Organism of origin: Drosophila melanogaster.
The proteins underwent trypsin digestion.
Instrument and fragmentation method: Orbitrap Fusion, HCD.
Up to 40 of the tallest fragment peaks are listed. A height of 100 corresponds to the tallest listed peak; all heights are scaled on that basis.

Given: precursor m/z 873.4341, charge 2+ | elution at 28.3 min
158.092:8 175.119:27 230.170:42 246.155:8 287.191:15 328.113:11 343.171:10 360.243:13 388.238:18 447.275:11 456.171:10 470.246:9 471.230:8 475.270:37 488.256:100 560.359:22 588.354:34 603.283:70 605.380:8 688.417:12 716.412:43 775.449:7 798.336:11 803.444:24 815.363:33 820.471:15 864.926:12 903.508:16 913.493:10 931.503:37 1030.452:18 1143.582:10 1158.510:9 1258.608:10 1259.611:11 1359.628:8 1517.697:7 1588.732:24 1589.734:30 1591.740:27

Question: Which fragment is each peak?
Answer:
  158.092 y1-17
  175.119 y1
  230.170 whole tag
  246.155 y2
  287.191 b1
  328.113 internal PDD
  343.171 y3-17
  360.243 a2
  388.238 b2
  447.275 a3
  456.171 internal QPDD
  470.246 y4-18
  471.230 y4-17
  475.270 b3
  488.256 y4
  560.359 a4
  588.354 b4
  603.283 y5
  688.417 a5
  716.412 b5
  775.449 a6
  798.336 y7-17
  803.444 b6
  815.363 y7
  864.926 prec-17(2+)
  903.508 a7
  913.493 b7-18
  931.503 b7
  1030.452 y9
  1143.582 b9
  1158.510 y10
  1258.608 b10
  1259.611 b10+i

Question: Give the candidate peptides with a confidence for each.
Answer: [TMT6plex]-GTSLQSQPDDQNAR
Probability: 0.99